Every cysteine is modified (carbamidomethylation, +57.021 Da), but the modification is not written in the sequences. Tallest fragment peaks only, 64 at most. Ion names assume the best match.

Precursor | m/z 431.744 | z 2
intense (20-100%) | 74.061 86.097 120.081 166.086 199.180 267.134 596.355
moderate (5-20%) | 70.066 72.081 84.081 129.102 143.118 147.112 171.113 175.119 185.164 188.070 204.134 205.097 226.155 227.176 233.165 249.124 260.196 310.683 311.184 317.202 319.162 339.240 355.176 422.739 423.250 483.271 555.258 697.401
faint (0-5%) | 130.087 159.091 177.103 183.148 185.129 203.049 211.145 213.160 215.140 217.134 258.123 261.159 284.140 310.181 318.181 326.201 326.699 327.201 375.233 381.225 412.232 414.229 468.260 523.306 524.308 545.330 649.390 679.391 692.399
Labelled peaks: 166.086: y1, 267.134: y2, 226.155: b2, 412.232: b3, 483.271: b4, 596.355: b5, 697.401: b6, 249.124: y2-H2O, 679.391: b6-H2O, 422.739: precursor-H2O++, 185.129: int AL, 215.140: int LT, 258.123: int WA, 284.140: int PW, 355.176: int PWA, 468.260: int PWAL, 70.066: P immonium, 74.061: T immonium, 84.081: K-NH3 immonium, 86.097: L/I immonium, 120.081: F immonium, 159.091: W immonium
Proposed peptide: KPWALTF
Posterior probability: 95%
Chemical formula: C44H63N9O9; Explained intensity: 62%; Cleavages seen: 5 of 6; Neutral mass: 861.473 Da; Cleavage: one end was not made by the enzyme

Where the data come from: Sampled organism(s): Psylliodes chrysocephalus. Recorded for this sample: material: whole body, adult females (pool of 4). The enzyme used for digestion was trypsin. MS instrument: Q Exactive | fragmentation: HCD.